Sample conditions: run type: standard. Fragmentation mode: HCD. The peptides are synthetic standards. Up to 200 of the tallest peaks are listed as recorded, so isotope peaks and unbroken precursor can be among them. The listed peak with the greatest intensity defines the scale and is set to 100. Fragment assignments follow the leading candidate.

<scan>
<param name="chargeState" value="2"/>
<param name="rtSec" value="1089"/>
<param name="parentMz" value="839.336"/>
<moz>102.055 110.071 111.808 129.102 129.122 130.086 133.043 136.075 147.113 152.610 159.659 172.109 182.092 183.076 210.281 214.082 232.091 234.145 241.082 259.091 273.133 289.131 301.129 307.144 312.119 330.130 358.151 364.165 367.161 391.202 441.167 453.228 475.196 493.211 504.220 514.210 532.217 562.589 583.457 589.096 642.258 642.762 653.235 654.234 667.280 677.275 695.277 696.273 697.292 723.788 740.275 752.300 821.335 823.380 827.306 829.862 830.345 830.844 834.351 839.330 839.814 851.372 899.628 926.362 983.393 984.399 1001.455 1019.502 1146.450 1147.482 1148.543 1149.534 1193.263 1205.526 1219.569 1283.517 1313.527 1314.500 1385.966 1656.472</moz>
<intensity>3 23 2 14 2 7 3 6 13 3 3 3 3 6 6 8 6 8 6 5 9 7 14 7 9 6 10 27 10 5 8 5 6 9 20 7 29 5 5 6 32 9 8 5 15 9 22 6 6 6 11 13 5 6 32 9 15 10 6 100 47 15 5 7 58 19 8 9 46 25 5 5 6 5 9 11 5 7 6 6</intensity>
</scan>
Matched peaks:
147.113	y1 +K
307.144	y2 +C(+57.02)
364.165	y3 +G
493.211	y4 +E
653.235	y5 +C(+57.02)
740.275	y6 +S
827.306	y7 +S
926.362	y8 +V
983.393	y9 +G
1146.450	y10 +Y
1283.517	y11 +H
642.258	y11 2+
723.788	y12 2+ +Y
232.091	b3 +SSG
532.217	b5 +YH
695.277	b6 +Y
752.300	b7 +G
851.372	b8 +V
1314.500	b12
129.102	y1-H2O
130.086	y1-NH3
289.131	y2-H2O
475.196	y4-H2O
214.082	b3-H2O
514.210	b5-H2O
677.275	b6-H2O
504.220	b10-H2O 2+
667.280	a6
823.380	a8
830.345	prec-H2O 2+
839.330	prec 2+
273.133	int(YH-CO)
301.129	int(YH)
358.151	int(GYH)
102.055	Imm-E
110.071	Imm-H
133.043	Imm-C(cam)
136.075	Imm-Y
642.762	y11 2+ iso1
654.234	y5 iso1
830.844	prec-H2O 2+ iso1
984.399	y9 iso1
Leading candidate: SSGYHYGVSSC(+57.02)EGC(+57.02)K
Chance of being right: 0.99
Molecular formula: C68H100N20O26S2 | Calculated mass: 1676.6559 Da | Share of listed intensity explained: 71% | Bond coverage: 12 of 14 | Precursor neutral mass: 1676.657 Da